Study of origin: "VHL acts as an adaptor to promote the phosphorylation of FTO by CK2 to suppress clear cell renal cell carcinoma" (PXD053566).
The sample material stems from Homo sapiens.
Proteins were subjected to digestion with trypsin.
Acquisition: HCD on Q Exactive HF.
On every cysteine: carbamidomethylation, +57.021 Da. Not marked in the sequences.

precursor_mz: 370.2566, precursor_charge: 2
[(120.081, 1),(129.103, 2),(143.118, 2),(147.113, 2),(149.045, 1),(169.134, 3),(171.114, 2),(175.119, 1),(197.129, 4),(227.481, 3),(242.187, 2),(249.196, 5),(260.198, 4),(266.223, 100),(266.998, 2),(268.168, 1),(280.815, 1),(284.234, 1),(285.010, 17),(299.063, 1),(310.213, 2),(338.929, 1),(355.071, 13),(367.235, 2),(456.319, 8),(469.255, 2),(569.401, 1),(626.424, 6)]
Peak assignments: 147.113: y1 +K; 260.198: y2 +I; 456.319: y4 +PV; 569.401: y5 +L; 626.424: y6 +G; 171.114: b2 +LG; 129.103: y1-H2O; 242.187: y2-H2O; 143.118: a2
Matches: {"LGLPVIK": "high"}
Elemental formula: C36H66N8O8; Theoretical neutral mass: 738.5004 Da; Cleavages seen: 5 of 6; Observed mass: 738.499 Da